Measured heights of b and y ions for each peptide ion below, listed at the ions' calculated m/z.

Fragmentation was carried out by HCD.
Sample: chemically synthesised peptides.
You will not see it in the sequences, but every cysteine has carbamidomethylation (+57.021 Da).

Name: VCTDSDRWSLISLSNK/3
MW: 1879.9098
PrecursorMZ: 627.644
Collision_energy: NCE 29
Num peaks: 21
147.113 6 y1
260.106 25 b2
261.156 8 y2
331.198 1 y6 2+
348.188 11 y3
361.154 1 b3
461.272 5 y4
548.304 21 y5
602.346 4 y10 2+
610.772 1 b10 2+
659.859 2 y11 2+
661.388 9 y6
703.375 15 y12 2+
760.889 21 y13 2+
774.472 3 y7
811.413 100 y14 2+
861.504 2 y8
891.428 49 y15 2+
1047.583 1 y9
1107.452 1 b9
1220.536 2 b10

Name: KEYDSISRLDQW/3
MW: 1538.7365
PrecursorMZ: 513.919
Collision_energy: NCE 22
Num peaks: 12
205.097 23 y1
312.137 2 b5 2+
333.156 1 y2
412.195 2 b7 2+
490.246 8 b8 2+
536.235 3 b4
546.788 6 b9 2+
604.301 24 b10 2+
623.267 25 b5
668.331 100 b11 2+
736.351 4 b6
804.400 9 y6

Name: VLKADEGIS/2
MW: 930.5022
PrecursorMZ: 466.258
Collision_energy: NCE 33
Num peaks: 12
106.050 78 y1
213.160 10 b2
219.134 8 y2
357.195 4 b7 2+
405.198 2 y4
412.292 8 b4
527.319 13 b5
656.361 4 b6
713.383 100 b7
719.357 31 y7
826.467 11 b8
832.441 9 y8

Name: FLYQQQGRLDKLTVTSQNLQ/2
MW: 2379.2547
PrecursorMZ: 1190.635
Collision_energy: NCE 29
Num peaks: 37
147.076 4 y1
261.160 26 b2
424.223 8 b3
502.262 10 y4
552.282 13 b4
589.294 6 y5
680.340 10 b5
690.342 17 y6
745.909 6 b12 2+
789.410 6 y7
796.433 12 b13 2+
808.399 10 b6
845.967 17 b14 2+
890.458 9 y8
896.491 13 b15 2+
914.997 5 y16 2+
940.007 8 b16 2+
979.027 12 y17 2+
1003.542 5 y9
1004.037 32 b17 2+
1021.521 25 b8
1060.558 23 y18 2+
1061.058 100 b18 2+
1117.600 81 b19 2+
1131.637 22 y10
1134.605 23 b9
1246.664 5 y11
1249.632 69 b10
1377.727 33 b11
1490.811 49 b12
1572.870 13 y14
1591.859 21 b13
1690.927 51 b14
1700.929 9 y15
1791.975 19 b15
1828.988 6 y16
1879.007 7 b16

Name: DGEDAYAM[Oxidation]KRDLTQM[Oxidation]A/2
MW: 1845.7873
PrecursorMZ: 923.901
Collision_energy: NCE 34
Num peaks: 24
173.056 29 b2
237.090 66 y2
302.098 100 b3
365.149 12 y3
417.125 95 b4
466.197 9 y4
488.162 79 b5
598.792 6 y10 2+
634.764 8 b11 2+
651.226 22 b6
680.323 13 y11 2+
715.842 16 y12 2+
722.263 13 b7
773.355 7 y13 2+
805.859 16 b14 2+
837.877 3 y14 2+
850.409 22 y7
866.387 10 y15 2+
978.504 25 y8
1125.539 12 y9
1153.494 4 b10
1196.576 17 y10
1268.521 6 b11
1359.640 6 y11

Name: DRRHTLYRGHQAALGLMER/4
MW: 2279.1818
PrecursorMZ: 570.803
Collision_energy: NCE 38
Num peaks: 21
175.119 100 y1
214.622 9 b3 2+
304.162 9 y2
431.562 27 b10 3+
435.202 16 y3
474.248 20 b11 3+
497.927 14 b12 3+
521.606 14 b13 3+
548.286 14 y4
559.301 12 b14 3+
578.310 32 b9 2+
605.308 70 y5
646.840 5 b10 2+
718.392 38 y6
751.388 7 y13 2+
789.429 23 y7
858.454 20 y15 2+
860.466 18 y8
866.959 11 b15 2+
926.984 7 y16 2+
988.524 5 y9

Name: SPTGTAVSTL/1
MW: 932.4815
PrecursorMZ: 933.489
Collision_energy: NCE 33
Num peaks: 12
185.092 18 b2
233.150 8 y2
286.140 15 b3
320.182 7 y3
343.161 16 b4
419.250 1 y4
444.209 38 b5
515.246 100 b6
614.314 51 b7
701.346 9 b8
802.394 3 b9
846.457 4 y9

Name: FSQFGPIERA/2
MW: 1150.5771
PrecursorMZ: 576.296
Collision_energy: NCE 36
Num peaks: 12
235.108 8 b2
246.156 12 y2
293.171 11 y5 2+
321.682 2 y6 2+
363.166 6 b3
375.199 12 y3
488.283 8 y4
585.336 40 y5
642.357 100 y6
789.425 82 y7
917.484 19 y8
1004.516 18 y9

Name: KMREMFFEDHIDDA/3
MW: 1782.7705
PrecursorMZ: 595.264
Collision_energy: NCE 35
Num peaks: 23
205.082 31 y2
273.147 10 b4 2+
320.109 8 y3
338.667 19 b5 2+
412.201 25 b6 2+
416.244 5 b3
481.199 37 y8 2+
485.736 11 b7 2+
545.286 16 b4
550.257 11 b8 2+
570.252 20 y5
607.770 51 b9 2+
676.300 100 b10 2+
685.279 14 y6
790.355 17 b12 2+
814.321 20 y7
823.395 31 b6
828.345 8 y13 2+
847.869 11 b13 2+
961.390 17 y8
970.464 10 b7
1099.506 11 b8
1214.533 42 b9